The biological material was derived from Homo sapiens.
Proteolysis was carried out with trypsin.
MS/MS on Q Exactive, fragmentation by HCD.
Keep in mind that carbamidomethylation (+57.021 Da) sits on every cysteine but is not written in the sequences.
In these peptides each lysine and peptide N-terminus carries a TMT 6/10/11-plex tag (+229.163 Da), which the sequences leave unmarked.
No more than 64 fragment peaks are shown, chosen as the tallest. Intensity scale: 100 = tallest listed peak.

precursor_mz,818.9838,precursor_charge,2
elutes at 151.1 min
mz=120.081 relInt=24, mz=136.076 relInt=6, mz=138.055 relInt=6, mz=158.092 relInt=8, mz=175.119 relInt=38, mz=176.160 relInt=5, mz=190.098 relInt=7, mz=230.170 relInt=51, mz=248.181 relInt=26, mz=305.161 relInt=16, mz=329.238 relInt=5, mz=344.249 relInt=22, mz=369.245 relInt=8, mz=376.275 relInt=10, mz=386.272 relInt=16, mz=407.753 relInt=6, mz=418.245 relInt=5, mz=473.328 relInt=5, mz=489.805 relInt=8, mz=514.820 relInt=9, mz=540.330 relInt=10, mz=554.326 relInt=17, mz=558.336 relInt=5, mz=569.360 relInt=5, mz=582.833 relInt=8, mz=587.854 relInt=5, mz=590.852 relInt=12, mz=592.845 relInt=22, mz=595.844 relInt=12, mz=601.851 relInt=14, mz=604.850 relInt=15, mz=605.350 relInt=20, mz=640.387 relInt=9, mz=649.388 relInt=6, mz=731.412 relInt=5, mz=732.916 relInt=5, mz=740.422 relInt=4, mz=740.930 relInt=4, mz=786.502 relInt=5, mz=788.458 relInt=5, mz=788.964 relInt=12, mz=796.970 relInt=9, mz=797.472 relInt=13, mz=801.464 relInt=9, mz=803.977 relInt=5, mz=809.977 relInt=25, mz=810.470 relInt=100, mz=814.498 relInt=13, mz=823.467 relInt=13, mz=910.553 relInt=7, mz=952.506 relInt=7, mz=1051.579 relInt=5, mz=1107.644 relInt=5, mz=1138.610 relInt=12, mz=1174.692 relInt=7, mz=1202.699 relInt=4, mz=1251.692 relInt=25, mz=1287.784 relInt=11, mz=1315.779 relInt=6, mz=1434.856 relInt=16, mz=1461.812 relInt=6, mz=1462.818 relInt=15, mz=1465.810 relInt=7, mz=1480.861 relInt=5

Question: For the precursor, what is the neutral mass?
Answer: A neutral mass of 1635.953 Da follows from (m/z − 1.00728) × 2.

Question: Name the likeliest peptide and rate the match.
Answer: RLSVELTSSLFR [0.99]

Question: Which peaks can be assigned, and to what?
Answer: 120.081 immonium F | 158.092 y1-NH3 | 175.119 y1 | 230.170 tag ion | 305.161 y2-NH3 | 386.272 b1 | 418.245 y3-NH3 | 514.820 b7++ | 558.336 b8++ | 569.360 b3-NH3 | 592.845 b9-H2O++ | 601.851 b9++ | 649.388 b10-H2O++ | 786.502 a5 | 797.472 b5-NH3 | 809.977 precursor-H2O++ | 810.470 precursor-NH3++ | 814.498 b5 | 823.467 y7 | 910.553 b6-NH3 | 952.506 y8 | 1051.579 y9 | 1138.610 y10 | 1174.692 a9 | 1202.699 b9 | 1251.692 y11 | 1287.784 a10 | 1315.779 b10

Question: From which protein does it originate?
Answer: Catenin beta-1 (CTNNB1, P35222), residues 673 to 684.

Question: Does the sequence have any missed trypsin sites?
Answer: 1, after R1.

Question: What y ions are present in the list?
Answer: y1, y7, y8, y9, y10 and y11.